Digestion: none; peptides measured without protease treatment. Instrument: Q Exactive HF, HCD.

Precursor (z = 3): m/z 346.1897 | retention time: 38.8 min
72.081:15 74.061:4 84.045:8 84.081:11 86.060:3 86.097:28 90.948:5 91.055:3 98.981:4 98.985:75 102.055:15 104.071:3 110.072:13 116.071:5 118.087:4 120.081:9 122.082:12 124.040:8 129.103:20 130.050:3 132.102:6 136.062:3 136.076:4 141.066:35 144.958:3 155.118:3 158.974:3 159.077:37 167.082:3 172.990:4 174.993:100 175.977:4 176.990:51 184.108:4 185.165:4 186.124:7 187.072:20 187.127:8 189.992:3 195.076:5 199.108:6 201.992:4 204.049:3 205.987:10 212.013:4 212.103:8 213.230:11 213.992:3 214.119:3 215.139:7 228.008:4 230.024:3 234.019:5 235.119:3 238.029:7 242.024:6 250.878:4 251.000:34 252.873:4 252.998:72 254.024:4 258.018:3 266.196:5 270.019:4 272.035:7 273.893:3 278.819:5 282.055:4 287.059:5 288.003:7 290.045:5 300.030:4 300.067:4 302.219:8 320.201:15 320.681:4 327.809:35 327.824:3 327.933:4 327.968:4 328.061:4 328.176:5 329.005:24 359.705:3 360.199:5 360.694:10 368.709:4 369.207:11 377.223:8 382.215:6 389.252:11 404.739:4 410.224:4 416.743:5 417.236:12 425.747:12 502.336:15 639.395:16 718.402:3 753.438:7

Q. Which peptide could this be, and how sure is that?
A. GEPNHITRL, firm, 99%

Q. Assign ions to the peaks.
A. 74.061 imm(T); 84.045 imm(E-18); 86.097 imm(L/I); 102.055 imm(E); 110.072 imm(H); 132.102 y1; 159.077 a2; 186.124 y3-18^2; 187.072 b2; 320.201 y5^2; 368.709 y6-17^2; 377.223 y6^2; 389.252 y3; 416.743 y7-18^2; 417.236 y7-17^2; 425.747 y7^2; 502.336 y4; 639.395 y5; 753.438 y6

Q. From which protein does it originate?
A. Furin (FURIN, P09958), residues 476 to 484.

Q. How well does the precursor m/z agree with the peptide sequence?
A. Theory gives m/z 346.1893; the error is then +1.1 ppm.

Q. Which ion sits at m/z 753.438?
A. m/z 753.438: y6, the last 6 residues (NHITRL), charge 1+.